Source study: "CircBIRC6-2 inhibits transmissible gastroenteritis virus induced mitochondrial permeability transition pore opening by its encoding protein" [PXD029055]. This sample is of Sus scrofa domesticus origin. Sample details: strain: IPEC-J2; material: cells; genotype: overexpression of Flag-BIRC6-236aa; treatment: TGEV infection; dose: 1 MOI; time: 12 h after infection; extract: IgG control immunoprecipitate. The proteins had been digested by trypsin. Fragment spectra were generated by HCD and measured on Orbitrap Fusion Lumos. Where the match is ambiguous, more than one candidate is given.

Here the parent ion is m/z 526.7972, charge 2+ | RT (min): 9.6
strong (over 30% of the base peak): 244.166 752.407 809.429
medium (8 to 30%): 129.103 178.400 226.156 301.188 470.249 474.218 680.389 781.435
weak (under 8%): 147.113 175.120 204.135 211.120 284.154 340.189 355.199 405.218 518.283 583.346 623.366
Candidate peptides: {"[Carbamidomethyl]-ARGQPLEPK": "30%"}
What each peak is: 129.103 is y1-H2O | 147.113 is y1 | 226.156 is y2-H2O | 244.166 is y2 | 284.154 is b5^2+ | 340.189 is internal-PLE | 355.199 is y3-H2O | 405.218 is b7^2+ | 470.249 is b4 | 518.283 is prec-NH3^2+ | 583.346 is y5 | 680.389 is b6 | 781.435 is a7 | 809.429 is b7